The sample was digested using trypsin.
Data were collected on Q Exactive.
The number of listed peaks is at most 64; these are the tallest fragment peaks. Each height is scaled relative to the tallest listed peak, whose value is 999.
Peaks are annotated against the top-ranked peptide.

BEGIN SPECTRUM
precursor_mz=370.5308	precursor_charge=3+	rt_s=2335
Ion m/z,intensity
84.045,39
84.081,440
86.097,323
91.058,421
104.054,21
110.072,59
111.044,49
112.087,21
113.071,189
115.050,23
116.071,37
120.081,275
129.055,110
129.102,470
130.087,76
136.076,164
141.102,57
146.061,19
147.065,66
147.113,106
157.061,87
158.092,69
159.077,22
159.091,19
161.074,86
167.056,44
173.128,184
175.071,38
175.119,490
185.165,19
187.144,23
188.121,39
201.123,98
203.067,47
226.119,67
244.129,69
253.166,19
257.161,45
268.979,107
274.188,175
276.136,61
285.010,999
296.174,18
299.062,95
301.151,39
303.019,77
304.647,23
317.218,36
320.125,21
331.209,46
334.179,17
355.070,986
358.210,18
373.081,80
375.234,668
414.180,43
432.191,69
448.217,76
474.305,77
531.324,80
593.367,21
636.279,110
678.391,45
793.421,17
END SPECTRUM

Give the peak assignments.
175.119 (y1), 274.188 (y2), 375.234 (y3), 188.121 (y3(2+)), 474.305 (y4), 531.324 (y5), 678.391 (y6), 793.421 (y7), 432.191 (b4), 636.279 (b6), 158.092 (y1-17), 257.161 (y2-17), 358.210 (y3-17), 414.180 (b4-18), 161.074 (a2), 320.125 (DFG internal), 448.217 (KDFG internal), 84.081 (K-17 immonium), 104.054 (M immonium), 112.087 (R-17 immonium), 120.081 (F immonium)

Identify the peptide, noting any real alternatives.
GMKDFGVTVR - confident, 99%